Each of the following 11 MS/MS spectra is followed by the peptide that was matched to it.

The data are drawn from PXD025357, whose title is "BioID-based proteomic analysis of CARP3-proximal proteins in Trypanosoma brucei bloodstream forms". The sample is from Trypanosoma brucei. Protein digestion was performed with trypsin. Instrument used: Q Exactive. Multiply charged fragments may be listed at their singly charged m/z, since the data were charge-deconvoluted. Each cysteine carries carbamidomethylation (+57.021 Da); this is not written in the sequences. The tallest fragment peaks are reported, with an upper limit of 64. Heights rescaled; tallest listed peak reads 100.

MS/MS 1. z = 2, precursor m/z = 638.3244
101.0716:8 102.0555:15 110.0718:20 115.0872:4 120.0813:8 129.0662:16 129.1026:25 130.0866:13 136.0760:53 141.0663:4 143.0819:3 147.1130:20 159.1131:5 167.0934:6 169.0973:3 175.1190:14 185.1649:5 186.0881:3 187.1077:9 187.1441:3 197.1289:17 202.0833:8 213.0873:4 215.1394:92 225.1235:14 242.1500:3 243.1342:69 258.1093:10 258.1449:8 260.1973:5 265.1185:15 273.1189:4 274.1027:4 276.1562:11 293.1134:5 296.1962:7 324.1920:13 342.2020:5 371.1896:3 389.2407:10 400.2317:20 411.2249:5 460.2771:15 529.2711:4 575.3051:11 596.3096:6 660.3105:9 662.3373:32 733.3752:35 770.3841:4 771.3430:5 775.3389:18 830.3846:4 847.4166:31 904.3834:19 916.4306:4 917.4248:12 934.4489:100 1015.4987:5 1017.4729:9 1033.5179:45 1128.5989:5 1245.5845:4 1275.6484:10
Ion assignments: 147.1130 is y1+ +K, 276.1562 is y2+ +E, 389.2407 is y3+ +L, 460.2771 is y4+ +A, 575.3051 is y5+ +D, 662.3373 is y6+ +S, 733.3752 is y7+ +A, 847.4166 is y8+ +N, 934.4489 is y9+ +S, 1033.5179 is y10+ +V, 243.1342 is b2+ +EL, 342.2020 is b3+ +V, 129.1026 is y1-H2O+, 130.0866 is y1-NH3+, 258.1449 is y2-H2O+, 830.3846 is y8-NH3+, 916.4306 is y9-H2O+, 917.4248 is y9-NH3+, 1015.4987 is y10-H2O+, 1128.5989 is y11-H2O+, 225.1235 is b2-H2O+, 324.1920 is b3-H2O+, 411.2249 is b4-H2O+, 596.3096 is b6-H2O+, 102.0555 is a1+, 215.1394 is a2+, 1275.6484 is prec+, 159.1131 is internal VS-CO, 169.0973 is internal VS-H2O, 186.0881 is internal NA, 187.1077 is internal VS, 202.0833 is internal SN, 273.1189 is internal SNA, 274.1027 is internal ASD
Peptide: ELVSNASDALEK [0.99]
Matched intensity: 68% | Precursor neutral mass: 1274.634 Da | Residues whose order the peaks leave open: E1-L2

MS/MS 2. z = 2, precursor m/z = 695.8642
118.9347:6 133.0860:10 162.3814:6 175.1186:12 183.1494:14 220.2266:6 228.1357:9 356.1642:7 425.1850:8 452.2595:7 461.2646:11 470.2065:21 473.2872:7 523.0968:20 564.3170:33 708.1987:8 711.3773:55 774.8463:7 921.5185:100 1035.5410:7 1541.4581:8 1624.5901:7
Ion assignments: 175.1186 is y1+ +R, 564.3170 is y4+ +FEL, 711.3773 is y5+ +F, 921.5185 is y7+ +PL, 461.2646 is y7++, 356.1642 is b3+ +[-17.0265]-QMI, 470.2065 is b4+ +N, 452.2595 is y7-H2O++, 228.1357 is internal IN
Peptide: [-17.0265]-QMINPLFFELR [0.99]
Matched intensity: 69% | Precursor neutral mass: 1389.714 Da | Residues whose order the peaks leave open: Q1-I3, P5-L6, F8-L10

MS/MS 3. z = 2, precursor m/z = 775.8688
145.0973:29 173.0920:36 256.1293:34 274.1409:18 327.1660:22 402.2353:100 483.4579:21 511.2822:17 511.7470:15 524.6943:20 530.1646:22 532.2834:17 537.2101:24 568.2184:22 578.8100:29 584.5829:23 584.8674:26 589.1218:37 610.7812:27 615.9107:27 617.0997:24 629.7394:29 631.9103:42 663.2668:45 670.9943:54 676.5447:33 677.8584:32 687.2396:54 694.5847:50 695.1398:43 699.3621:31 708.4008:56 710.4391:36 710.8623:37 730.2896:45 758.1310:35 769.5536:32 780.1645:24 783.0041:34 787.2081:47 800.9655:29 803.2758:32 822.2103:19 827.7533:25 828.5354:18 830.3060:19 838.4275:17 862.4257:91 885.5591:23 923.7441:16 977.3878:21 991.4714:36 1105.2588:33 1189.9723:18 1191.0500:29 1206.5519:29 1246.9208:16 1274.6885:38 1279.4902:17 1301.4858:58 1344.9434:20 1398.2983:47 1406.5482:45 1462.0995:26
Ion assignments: 402.2353 is y4+, 862.4257 is y10+, 991.4714 is y11+ +E, 1206.5519 is y13+ +SQ, 173.0920 is b2+ +TA, 274.1409 is b3+ +T, 256.1293 is b3-H2O+, 327.1660 is b4-H2O+, 145.0973 is a2+
Peptide: TATASQEGSGTGTPSAK [0.90]
Matched intensity: 19% | Precursor neutral mass: 1549.723 Da | Residues whose order the peaks leave open: T1-A2, S5-Q6, G8-T13, P14-K17

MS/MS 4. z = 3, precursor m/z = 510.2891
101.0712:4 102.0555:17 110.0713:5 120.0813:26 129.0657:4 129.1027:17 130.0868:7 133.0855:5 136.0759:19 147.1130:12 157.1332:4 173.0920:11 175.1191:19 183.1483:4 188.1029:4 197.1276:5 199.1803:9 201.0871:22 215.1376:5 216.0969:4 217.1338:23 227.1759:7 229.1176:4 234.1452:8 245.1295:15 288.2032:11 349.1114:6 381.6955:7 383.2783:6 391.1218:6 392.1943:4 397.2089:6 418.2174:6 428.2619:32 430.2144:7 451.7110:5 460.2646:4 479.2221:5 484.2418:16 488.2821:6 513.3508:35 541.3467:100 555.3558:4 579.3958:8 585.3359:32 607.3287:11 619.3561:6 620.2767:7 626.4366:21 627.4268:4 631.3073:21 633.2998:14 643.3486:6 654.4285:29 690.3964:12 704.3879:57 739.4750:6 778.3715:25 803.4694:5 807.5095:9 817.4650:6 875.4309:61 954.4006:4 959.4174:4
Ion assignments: 147.1130 is y1+ +K, 234.1452 is y2+ +S, 397.2089 is y3+ +Y, 484.2418 is y4+ +S, 631.3073 is y5+ +F, 778.3715 is y6+ +F, 875.4309 is y7+ +P, 428.2619 is b4+, 541.3467 is b5+ +I, 654.4285 is b6+ +I, 129.1027 is y1-H2O+, 130.0868 is y1-NH3+, 513.3508 is a5+, 626.4366 is a6+, 173.0920 is internal TA, 199.1803 is internal II-CO, 217.1338 is internal PF-CO, 227.1759 is internal II, 245.1295 is internal PF, 392.1943 is internal PFF, 120.0813 is immonium F, 136.0759 is immonium Y
Peptide: RVTAIIPFFSYSK [0.99]
Matched intensity: 58% | Precursor neutral mass: 1527.845 Da | Residues whose order the peaks leave open: R1-A4

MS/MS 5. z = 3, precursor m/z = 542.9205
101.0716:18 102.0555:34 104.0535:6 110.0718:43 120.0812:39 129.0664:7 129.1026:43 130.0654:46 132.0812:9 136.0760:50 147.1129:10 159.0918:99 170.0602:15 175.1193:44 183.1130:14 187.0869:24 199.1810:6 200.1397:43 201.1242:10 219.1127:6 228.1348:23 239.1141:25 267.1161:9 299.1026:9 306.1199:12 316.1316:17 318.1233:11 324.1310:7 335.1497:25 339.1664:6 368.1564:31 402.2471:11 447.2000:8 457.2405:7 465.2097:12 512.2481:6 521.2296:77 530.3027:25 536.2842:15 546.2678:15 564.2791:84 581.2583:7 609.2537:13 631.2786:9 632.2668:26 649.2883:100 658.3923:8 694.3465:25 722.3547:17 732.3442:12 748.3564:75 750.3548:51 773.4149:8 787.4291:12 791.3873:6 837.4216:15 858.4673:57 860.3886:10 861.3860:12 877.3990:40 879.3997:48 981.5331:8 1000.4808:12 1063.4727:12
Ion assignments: 175.1193 is y1+ +R, 335.1497 is y2+ +C, 521.2296 is y3+ +W, 649.2883 is y4+ +Q, 748.3564 is y5+ +V, 877.3990 is y6+ +E, 1063.4727 is y7+ +W, 239.1141 is b2+ +HT, 368.1564 is b3+ +E, 465.2097 is b4+ +P, 564.2791 is b5+ +V, 750.3548 is b6+ +W, 879.3997 is b7+ +E, 318.1233 is y2-NH3+, 631.2786 is y4-H2O+, 632.2668 is y4-NH3+, 447.2000 is b4-H2O+, 546.2678 is b5-H2O+, 732.3442 is b6-H2O+, 861.3860 is b7-H2O+, 536.2842 is a5+, 200.1397 is internal VQ-CO, 228.1348 is internal VQ, 316.1316 is internal WE, 512.2481 is internal EPVW, 101.0716 is immonium Q, 102.0555 is immonium E, 110.0718 is immonium H, 159.0918 is immonium W
Peptide: HTEPVWEVQWCR [0.99]
Matched intensity: 64% | Precursor neutral mass: 1625.740 Da | Residues whose order the peaks leave open: H1-T2

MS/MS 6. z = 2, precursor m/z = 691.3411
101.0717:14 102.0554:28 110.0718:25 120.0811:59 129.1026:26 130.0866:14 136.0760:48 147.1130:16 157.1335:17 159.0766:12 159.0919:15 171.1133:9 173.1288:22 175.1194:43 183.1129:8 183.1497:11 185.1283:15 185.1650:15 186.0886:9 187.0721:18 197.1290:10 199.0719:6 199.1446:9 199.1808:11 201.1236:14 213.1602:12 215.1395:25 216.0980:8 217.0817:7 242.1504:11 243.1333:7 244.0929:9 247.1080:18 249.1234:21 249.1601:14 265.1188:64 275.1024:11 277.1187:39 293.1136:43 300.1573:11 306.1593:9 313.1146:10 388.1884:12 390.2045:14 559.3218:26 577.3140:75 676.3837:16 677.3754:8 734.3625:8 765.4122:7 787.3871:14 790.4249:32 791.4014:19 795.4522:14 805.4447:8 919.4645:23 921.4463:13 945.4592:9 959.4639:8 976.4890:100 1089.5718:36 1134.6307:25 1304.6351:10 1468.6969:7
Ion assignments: 175.1194 is y1+ +R, 306.1593 is y2+ +M, 577.3140 is y5+ +GTI, 676.3837 is y6+ +V, 790.4249 is y7+ +N, 919.4645 is y8+ +E, 976.4890 is y9+ +G, 1089.5718 is y10+ +L, 293.1136 is b2+ +EY, 959.4639 is y9-NH3+, 275.1024 is b2-H2O+, 388.1884 is b3-H2O+, 102.0554 is a1+, 265.1188 is a2+, 159.0766 is internal GT, 171.1133 is internal LG, 187.0721 is internal GE, 197.1290 is internal TI-H2O, 215.1395 is internal TI, 216.0980 is internal EN-CO, 244.0929 is internal EN, 300.1573 is internal LGE, 136.0760 is immonium Y
Peptide: EYLGENVGTIMR [0.99]
Matched intensity: 51% | Precursor neutral mass: 1380.668 Da | Residues whose order the peaks leave open: E1-Y2, G8-I10

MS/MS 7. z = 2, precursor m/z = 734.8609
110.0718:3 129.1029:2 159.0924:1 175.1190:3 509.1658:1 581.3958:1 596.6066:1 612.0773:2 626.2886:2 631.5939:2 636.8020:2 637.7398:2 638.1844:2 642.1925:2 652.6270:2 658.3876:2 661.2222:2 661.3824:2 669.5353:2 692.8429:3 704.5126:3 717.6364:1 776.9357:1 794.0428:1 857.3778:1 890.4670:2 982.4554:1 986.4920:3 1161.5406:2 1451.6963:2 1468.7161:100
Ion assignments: 175.1190 is y1+ +R, 986.4920 is y9+, 982.4554 is b9+, 1468.7161 is prec+
Peptide: [-17.0265]-QSQRPSEVSPSQR [0.90]
Matched intensity: 69% | Precursor neutral mass: 1467.707 Da | Residues whose order the peaks leave open: Q1-R4, P5-S9, P10-Q12

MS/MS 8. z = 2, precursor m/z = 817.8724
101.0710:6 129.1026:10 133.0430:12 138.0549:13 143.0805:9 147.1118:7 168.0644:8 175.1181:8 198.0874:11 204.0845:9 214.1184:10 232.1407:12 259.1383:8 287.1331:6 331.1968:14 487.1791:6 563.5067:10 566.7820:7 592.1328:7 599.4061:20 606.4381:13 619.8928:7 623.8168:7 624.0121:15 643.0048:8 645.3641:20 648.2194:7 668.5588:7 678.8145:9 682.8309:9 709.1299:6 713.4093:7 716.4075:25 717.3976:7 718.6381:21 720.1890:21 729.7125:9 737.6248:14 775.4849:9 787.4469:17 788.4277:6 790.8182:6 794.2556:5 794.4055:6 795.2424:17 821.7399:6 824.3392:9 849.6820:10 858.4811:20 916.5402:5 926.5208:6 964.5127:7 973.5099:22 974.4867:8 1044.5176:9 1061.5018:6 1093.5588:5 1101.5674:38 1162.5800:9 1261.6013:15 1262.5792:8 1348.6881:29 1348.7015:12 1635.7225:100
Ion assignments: 175.1181 is y1+ +R, 232.1407 is y2+ +G, 645.3641 is y7+, 716.4075 is y8+ +A, 787.4469 is y9+ +A, 858.4811 is y10+ +A, 973.5099 is y11+ +D, 1101.5674 is y13+ +GA, 1261.6013 is y14+ +C, 143.0805 is b2+ +AA, 214.1184 is b3+ +A, 287.1331 is internal AGGT, 133.0430 is immonium C(cam)
Peptide: AAACCGADAAAGGTVVGR [0.99]
Matched intensity: 27% | Precursor neutral mass: 1633.730 Da | Residues whose order the peaks leave open: G6-A7, G12-V16

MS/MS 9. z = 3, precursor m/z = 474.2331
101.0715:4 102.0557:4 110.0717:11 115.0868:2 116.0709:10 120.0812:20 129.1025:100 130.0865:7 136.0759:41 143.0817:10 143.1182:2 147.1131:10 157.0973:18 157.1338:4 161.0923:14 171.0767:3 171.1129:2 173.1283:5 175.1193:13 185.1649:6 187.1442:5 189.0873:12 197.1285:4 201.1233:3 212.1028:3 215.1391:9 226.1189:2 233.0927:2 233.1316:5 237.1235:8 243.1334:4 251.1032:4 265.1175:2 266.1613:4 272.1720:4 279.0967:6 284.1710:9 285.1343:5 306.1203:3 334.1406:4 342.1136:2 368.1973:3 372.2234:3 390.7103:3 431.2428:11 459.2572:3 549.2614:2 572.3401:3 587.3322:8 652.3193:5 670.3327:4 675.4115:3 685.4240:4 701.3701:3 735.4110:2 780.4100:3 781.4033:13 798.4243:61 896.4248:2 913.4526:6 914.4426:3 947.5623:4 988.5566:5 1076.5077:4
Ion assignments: 147.1131 is y1+ +K, 284.1710 is y2+ +H, 431.2428 is y3+ +F, 587.3322 is y5+ +GV, 701.3701 is y6+ +N, 798.4243 is y7+ +P, 913.4526 is y8+ +D, 1076.5077 is y9+ +Y, 157.0973 is b2+ +GV, 130.0865 is y1-NH3+, 266.1613 is y2-H2O+, 781.4033 is y7-NH3+, 896.4248 is y8-NH3+, 226.1189 is b3-H2O+, 129.1025 is a2+, 161.0923 is internal ST-CO, 171.0767 is internal ST-H2O, 189.0873 is internal ST, 212.1028 is internal PN, 237.1235 is internal TY-CO, 251.1032 is internal YD-CO, 265.1175 is internal TY, 279.0967 is internal YD, 285.1343 is internal FH, 652.3193 is internal PNGVFH, 110.0717 is immonium H, 120.0812 is immonium F, 136.0759 is immonium Y
Peptide: GVSTYDPNGVFHK [0.99]
Matched intensity: 72% | Precursor neutral mass: 1419.677 Da | Residues whose order the peaks leave open: G1-V2, S3-T4, G9-V10

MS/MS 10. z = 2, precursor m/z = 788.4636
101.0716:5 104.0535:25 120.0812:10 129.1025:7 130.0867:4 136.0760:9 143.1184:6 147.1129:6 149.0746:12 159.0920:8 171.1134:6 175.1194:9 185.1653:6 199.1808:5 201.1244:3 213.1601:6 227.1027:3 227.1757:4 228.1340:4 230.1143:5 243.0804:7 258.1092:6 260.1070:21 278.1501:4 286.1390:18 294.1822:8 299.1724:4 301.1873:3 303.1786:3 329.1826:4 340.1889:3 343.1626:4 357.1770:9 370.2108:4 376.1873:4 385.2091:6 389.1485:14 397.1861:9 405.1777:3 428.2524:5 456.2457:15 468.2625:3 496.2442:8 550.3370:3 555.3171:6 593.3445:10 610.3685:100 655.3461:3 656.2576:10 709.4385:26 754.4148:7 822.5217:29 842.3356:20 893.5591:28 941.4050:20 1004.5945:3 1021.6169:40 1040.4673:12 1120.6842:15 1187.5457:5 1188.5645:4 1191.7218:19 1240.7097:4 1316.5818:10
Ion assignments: 175.1194 is y1+ +R, 303.1786 is y3+ +GA, 610.3685 is y6+ +PPL, 709.4385 is y7+ +V, 822.5217 is y8+ +L, 893.5591 is y9+ +A, 1021.6169 is y10+ +Q, 1120.6842 is y11+ +V, 1191.7218 is y12+ +A, 286.1390 is b3+ +GDL, 385.2091 is b4+ +V, 456.2457 is b5+ +A, 555.3171 is b6+ +V, 754.4148 is b8+ +QA, 593.3445 is y6-NH3+, 1004.5945 is y10-NH3+, 428.2524 is a5+, 143.1184 is internal VA-CO, 171.1134 is internal VA, 185.1653 is internal LV-CO, 213.1601 is internal LV, 228.1340 is internal VQ, 294.1822 is internal VPP, 299.1724 is internal AVQ, 370.2108 is internal AVQA, 101.0716 is immonium Q
Peptide: GDLVAVQALVPPLGAR [0.99]
Matched intensity: 57% | Precursor neutral mass: 1574.913 Da | Residues whose order the peaks leave open: G1-L3, P11-L13, G14-A15

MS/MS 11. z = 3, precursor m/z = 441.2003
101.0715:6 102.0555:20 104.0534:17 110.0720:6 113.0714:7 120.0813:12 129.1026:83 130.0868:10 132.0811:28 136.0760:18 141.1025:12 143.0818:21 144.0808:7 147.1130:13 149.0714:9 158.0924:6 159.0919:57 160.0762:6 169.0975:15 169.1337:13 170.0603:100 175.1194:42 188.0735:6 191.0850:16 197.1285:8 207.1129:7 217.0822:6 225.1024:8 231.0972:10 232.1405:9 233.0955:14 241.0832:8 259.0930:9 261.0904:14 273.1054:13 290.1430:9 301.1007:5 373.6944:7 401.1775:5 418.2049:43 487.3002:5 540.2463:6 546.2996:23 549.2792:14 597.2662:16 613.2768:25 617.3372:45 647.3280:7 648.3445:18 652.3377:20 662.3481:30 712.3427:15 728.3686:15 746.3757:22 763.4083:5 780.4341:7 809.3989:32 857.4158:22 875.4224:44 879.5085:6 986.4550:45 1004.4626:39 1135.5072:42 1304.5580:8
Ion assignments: 175.1194 is y1+ +R, 290.1430 is y2+ +D, 418.2049 is y3+ +Q, 546.2996 is y4+ +K, 617.3372 is y5+ +A, 746.3757 is y6+ +E, 373.6944 is y6++, 875.4224 is y7+ +E, 1004.4626 is y8+ +E, 1135.5072 is y9+ +M, 158.0924 is y1-NH3+, 401.1775 is y3-NH3+, 728.3686 is y6-H2O+, 857.4158 is y7-H2O+, 986.4550 is y8-H2O+, 101.0715 is immonium Q, 102.0555 is immonium E, 104.0534 is immonium M, 159.0919 is immonium W
Peptide: WMEEEAKQDR [0.99]
Matched intensity: 42% | Precursor neutral mass: 1320.579 Da | Residues whose order the peaks leave open: none